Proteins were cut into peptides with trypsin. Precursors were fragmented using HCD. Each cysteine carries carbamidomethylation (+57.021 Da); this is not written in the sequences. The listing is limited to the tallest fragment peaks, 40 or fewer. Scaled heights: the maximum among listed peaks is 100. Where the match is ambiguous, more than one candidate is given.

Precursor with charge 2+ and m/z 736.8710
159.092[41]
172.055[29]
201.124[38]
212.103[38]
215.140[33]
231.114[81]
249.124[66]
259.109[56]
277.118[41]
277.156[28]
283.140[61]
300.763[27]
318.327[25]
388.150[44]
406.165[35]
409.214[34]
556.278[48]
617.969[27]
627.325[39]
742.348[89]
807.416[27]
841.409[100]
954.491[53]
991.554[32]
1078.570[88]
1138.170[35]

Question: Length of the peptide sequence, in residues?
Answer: The peptide has 12 residues.

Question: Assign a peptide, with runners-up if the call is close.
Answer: {"EFEIIVN[+0.9840]AFFDK": "99%"}

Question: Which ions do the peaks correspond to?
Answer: {"a2": 249.12, "b2-18": 259.11, "b2": 277.12, "b3-18": 388.15, "b3": 406.17, "y3": 409.21, "y4": 556.28, "y5": 627.33, "y6": 742.35, "y7": 841.41, "y8": 954.49}

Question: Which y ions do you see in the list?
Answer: y3, y4, y5, y6, y7 and y8.

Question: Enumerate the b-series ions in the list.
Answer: b2 and b3.